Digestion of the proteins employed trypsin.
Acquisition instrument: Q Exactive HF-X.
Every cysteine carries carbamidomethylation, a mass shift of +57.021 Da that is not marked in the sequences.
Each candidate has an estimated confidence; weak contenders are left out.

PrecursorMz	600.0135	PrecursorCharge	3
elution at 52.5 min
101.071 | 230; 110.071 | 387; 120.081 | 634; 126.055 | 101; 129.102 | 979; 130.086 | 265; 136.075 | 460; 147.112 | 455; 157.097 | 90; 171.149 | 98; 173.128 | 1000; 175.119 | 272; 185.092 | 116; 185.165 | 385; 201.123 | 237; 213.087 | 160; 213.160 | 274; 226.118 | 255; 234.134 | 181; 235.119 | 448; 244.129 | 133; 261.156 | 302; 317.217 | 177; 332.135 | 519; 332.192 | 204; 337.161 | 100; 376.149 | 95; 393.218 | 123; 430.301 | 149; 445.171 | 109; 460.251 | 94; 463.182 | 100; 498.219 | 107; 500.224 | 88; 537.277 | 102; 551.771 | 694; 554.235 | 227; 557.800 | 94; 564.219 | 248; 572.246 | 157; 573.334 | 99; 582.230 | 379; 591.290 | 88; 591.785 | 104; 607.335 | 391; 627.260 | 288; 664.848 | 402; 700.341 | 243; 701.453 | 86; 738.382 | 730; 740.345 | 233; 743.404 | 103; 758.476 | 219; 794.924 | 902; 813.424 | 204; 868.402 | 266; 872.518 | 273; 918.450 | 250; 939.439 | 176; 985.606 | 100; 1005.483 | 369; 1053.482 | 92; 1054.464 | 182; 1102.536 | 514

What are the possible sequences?
1) TVQAHYILNGGTLLGLK (confidence 0.99)

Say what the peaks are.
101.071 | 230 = immonium Q; 110.071 | 387 = immonium H; 120.081 | 634 = unknown; 126.055 | 101 = unknown; 129.102 | 979 = y1-H2O; 130.086 | 265 = y1-NH3; 136.075 | 460 = immonium Y; 147.112 | 455 = y1; 157.097 | 90 = unknown; 171.149 | 98 = unknown; 173.128 | 1000 = a2; 175.119 | 272 = unknown; 185.092 | 116 = unknown; 185.165 | 385 = unknown; 201.123 | 237 = b2; 213.087 | 160 = unknown; 213.160 | 274 = unknown; 226.118 | 255 = unknown; 234.134 | 181 = unknown; 235.119 | 448 = unknown; 244.129 | 133 = unknown; 261.156 | 302 = unknown; 317.217 | 177 = y3; 332.135 | 519 = unknown; 332.192 | 204 = unknown; 337.161 | 100 = QAH internal; 376.149 | 95 = unknown; 393.218 | 123 = unknown; 430.301 | 149 = y4; 445.171 | 109 = unknown; 460.251 | 94 = unknown; 463.182 | 100 = unknown; 498.219 | 107 = unknown; 500.224 | 88 = QAHY internal; 537.277 | 102 = b5; 551.771 | 694 = unknown; 554.235 | 227 = unknown; 557.800 | 94 = unknown; 564.219 | 248 = unknown; 572.246 | 157 = unknown; 573.334 | 99 = unknown; 582.230 | 379 = unknown; 591.290 | 88 = unknown; 591.785 | 104 = unknown; 607.335 | 391 = unknown; 627.260 | 288 = unknown; 664.848 | 402 = unknown; 700.341 | 243 = b6; 701.453 | 86 = y7; 738.382 | 730 = unknown; 740.345 | 233 = unknown; 743.404 | 103 = unknown; 758.476 | 219 = y8; 794.924 | 902 = unknown; 813.424 | 204 = b7; 868.402 | 266 = unknown; 872.518 | 273 = y9; 918.450 | 250 = unknown; 939.439 | 176 = unknown; 985.606 | 100 = y10; 1005.483 | 369 = unknown; 1053.482 | 92 = unknown; 1054.464 | 182 = unknown; 1102.536 | 514 = unknown